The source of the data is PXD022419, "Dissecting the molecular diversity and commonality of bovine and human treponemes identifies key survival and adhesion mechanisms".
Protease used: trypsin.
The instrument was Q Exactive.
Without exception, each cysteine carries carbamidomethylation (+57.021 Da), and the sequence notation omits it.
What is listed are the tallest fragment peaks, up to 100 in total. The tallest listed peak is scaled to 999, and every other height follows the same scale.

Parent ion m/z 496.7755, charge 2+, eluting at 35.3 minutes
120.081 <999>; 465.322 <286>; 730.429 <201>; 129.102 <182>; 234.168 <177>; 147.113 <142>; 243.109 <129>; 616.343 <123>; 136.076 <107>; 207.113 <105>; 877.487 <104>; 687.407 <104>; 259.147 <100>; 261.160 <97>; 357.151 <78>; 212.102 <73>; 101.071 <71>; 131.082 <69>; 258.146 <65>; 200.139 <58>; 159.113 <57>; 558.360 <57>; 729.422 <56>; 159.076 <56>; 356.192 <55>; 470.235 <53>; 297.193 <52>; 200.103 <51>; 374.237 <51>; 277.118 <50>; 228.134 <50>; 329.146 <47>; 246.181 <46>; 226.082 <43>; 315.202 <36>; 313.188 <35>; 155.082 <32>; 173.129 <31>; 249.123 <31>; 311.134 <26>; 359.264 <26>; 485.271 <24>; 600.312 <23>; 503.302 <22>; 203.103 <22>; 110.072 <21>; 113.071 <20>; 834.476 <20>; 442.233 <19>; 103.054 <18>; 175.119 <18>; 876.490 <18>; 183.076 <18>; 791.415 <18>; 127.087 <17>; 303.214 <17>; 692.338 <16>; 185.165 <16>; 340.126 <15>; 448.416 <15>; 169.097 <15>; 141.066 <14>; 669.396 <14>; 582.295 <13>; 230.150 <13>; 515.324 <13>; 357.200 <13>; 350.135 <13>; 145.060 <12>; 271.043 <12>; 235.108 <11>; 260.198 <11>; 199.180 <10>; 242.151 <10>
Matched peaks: 147.11 [y1 +K], 246.18 [y2 +V], 359.26 [y3 +L], 558.36 [y5 +AQ], 687.41 [y6 +E], 834.48 [y7 +F], 159.08 [b2 +AS], 129.10 [y1-H2O], 669.40 [y6-H2O], 141.07 [b2-H2O], 131.08 [a2], 311.13 [internal EAQ-H2O], 313.19 [internal AQL], 329.15 [internal EAQ], 101.07 [Q immonium], 120.08 [F immonium]
Peptide call: ASFEAQLVK, probability 99%
PTMs: none
Elemental formula: C45H73N11O14
Mass error: +2.6 ppm
Share of listed intensity explained: 40%
Cleavages seen: 6 of 8
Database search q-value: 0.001
Order not shown by the fragments: A1-S2, A5-Q6